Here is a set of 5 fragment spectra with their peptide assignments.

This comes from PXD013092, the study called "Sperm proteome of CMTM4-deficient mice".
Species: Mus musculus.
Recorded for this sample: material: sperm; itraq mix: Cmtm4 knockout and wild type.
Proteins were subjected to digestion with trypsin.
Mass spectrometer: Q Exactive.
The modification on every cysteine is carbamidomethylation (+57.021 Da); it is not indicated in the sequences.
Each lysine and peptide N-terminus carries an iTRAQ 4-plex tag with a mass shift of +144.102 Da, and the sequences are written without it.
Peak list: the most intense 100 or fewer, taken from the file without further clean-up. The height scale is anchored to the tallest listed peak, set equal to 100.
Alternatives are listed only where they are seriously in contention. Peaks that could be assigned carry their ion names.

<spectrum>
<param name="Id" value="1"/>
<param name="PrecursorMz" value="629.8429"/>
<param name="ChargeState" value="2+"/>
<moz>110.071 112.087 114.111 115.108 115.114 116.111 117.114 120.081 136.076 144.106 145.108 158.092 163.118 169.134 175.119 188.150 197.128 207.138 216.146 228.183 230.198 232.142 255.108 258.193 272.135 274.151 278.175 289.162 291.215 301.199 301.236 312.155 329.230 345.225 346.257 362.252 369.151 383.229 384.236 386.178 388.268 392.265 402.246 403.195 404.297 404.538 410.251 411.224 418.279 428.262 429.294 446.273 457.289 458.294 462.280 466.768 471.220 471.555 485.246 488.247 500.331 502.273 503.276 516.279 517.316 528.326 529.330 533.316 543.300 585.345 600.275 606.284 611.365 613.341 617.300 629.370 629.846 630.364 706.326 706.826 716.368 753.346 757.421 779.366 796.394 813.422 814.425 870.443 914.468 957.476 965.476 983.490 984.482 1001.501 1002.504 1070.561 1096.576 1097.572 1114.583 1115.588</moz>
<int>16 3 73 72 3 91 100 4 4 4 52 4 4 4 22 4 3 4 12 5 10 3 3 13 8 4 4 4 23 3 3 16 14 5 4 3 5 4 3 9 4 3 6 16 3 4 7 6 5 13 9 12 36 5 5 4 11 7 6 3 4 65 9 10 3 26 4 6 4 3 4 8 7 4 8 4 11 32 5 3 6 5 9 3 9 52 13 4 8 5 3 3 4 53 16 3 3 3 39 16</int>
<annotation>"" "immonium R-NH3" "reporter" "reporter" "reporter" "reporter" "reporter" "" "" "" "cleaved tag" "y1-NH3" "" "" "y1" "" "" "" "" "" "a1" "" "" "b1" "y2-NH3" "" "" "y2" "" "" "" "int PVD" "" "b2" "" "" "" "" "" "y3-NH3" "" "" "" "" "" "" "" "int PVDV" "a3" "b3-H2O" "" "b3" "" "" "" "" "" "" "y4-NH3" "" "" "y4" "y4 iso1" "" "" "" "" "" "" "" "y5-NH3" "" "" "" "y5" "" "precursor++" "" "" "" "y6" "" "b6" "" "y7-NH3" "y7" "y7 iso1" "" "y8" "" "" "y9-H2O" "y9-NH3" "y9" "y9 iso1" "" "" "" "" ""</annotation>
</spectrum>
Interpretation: ISTPVDVNNR
Match confidence: 90%
Mods: only the fixed ones | Precursor mass error: -6.9 ppm | Cleavages seen: 8 of 9 | Neutral mass: 1257.671 Da

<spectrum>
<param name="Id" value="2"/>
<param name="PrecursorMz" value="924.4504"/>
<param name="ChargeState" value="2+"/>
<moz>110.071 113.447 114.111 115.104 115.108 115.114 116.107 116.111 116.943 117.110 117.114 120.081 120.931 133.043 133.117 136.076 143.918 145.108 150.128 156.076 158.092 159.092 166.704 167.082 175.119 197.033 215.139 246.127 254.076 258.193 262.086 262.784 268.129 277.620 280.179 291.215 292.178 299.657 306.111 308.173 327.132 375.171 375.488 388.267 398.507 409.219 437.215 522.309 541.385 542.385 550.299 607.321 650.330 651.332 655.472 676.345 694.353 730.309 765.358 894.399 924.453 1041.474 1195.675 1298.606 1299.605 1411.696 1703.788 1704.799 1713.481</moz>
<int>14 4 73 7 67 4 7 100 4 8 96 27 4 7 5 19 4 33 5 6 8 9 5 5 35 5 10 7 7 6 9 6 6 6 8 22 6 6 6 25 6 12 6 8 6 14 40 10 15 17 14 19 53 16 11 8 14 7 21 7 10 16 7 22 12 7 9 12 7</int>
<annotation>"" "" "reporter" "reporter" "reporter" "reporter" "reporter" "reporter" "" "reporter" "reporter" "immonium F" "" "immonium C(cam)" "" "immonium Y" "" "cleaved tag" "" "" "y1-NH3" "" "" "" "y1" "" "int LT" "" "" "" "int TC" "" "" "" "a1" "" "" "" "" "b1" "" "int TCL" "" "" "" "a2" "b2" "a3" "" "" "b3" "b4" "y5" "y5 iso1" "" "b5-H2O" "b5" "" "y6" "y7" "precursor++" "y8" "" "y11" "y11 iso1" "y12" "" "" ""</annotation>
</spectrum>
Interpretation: YELGSIFEDTCLTR
Match confidence: 99%
Mods: only the fixed ones | Precursor mass error: -1.7 ppm | Cleavages seen: 10 of 13 | Neutral mass: 1846.886 Da

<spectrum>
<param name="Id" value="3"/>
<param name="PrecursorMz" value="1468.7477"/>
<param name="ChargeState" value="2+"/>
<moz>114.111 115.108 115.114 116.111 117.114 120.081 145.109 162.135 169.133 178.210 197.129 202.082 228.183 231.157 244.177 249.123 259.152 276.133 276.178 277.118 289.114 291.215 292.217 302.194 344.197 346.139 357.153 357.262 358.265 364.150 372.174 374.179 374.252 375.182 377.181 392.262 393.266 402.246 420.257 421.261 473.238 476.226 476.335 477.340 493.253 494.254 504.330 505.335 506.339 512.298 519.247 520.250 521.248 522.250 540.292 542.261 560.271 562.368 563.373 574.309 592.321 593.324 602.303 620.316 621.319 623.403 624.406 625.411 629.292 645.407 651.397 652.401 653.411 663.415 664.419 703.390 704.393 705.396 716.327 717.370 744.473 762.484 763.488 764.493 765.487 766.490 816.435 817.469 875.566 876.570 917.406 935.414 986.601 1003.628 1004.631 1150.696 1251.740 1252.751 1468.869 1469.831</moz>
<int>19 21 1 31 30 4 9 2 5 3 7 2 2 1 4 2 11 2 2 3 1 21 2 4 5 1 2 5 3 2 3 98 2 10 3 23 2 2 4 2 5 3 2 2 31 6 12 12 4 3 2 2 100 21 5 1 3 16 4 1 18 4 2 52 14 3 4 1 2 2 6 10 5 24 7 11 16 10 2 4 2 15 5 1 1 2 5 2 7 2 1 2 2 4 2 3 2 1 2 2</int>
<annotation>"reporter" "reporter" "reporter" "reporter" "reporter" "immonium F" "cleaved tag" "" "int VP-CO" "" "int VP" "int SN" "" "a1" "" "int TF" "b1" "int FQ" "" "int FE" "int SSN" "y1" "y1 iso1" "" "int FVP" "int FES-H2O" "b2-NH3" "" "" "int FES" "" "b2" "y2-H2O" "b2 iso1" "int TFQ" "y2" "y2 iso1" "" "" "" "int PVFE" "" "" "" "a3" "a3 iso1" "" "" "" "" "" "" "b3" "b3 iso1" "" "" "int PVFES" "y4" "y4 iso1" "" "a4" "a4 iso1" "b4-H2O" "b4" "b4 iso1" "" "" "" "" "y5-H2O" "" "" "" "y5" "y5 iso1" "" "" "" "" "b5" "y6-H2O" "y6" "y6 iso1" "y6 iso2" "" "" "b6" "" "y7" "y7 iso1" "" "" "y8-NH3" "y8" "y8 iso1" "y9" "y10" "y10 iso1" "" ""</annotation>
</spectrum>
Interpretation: NDFVPVFESSSNSMTFQIVTGLTK
Match confidence: 99%
Mods: only the fixed ones | Precursor mass error: -2.5 ppm | Cleavages seen: 15 of 23 | Neutral mass: 2935.481 Da

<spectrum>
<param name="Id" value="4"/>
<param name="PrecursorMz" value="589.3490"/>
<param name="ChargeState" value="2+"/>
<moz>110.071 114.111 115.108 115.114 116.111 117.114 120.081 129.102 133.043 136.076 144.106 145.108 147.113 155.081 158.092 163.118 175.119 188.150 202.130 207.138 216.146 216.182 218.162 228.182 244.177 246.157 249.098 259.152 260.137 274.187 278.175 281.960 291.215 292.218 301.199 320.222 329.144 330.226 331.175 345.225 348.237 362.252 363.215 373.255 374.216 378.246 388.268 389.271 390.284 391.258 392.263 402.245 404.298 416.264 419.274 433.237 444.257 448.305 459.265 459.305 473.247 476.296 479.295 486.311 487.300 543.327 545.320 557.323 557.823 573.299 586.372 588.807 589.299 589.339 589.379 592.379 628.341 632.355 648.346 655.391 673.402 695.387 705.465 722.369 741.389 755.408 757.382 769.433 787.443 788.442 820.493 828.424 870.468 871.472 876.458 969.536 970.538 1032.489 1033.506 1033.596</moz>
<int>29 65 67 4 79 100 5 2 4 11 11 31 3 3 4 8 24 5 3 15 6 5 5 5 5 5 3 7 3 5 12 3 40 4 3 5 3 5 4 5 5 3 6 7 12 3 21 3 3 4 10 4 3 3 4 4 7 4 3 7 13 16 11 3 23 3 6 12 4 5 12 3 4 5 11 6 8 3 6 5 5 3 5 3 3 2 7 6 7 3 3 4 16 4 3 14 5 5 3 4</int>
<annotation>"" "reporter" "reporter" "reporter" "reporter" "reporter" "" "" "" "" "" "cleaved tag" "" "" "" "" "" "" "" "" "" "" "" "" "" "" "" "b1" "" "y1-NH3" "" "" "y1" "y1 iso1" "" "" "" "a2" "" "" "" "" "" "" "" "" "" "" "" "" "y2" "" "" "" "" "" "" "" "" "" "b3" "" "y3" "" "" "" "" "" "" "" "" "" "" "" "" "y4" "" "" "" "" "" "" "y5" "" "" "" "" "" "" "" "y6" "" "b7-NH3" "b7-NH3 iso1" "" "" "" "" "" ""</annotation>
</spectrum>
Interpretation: NVDIISTK
Match confidence: 90%
Mods: only the fixed ones | Precursor mass error: -10.5 ppm | Cleavages seen: 7 of 7 | Neutral mass: 1176.683 Da

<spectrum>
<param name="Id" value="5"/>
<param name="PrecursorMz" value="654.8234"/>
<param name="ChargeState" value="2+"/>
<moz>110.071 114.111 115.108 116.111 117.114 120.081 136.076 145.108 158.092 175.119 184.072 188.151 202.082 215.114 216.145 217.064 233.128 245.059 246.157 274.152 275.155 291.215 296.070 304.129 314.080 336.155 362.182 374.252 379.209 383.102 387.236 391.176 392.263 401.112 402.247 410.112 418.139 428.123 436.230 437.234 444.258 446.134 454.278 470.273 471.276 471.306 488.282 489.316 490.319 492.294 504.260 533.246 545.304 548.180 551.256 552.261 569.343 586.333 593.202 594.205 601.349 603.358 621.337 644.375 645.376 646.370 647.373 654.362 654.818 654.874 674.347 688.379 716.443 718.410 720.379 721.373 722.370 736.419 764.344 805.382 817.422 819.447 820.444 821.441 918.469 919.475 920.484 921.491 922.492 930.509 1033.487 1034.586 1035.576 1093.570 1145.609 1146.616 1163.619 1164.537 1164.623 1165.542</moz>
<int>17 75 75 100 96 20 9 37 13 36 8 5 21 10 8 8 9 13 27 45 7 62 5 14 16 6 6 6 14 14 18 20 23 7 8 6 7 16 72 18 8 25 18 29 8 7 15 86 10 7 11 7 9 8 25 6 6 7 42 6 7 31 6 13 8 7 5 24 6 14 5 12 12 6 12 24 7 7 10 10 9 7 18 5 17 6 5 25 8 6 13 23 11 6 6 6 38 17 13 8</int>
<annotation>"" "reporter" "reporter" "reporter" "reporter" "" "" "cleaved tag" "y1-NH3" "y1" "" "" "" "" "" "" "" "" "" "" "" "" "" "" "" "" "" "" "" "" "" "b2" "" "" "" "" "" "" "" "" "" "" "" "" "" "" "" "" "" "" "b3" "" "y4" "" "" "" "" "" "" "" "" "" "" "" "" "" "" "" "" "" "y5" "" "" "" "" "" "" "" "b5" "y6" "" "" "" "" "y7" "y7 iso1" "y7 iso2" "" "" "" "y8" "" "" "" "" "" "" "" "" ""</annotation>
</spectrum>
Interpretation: MDLMELQER
Match confidence: 90%
Mods: only the fixed ones | Precursor mass error: -1.0 ppm | Cleavages seen: 6 of 8 | Neutral mass: 1307.632 Da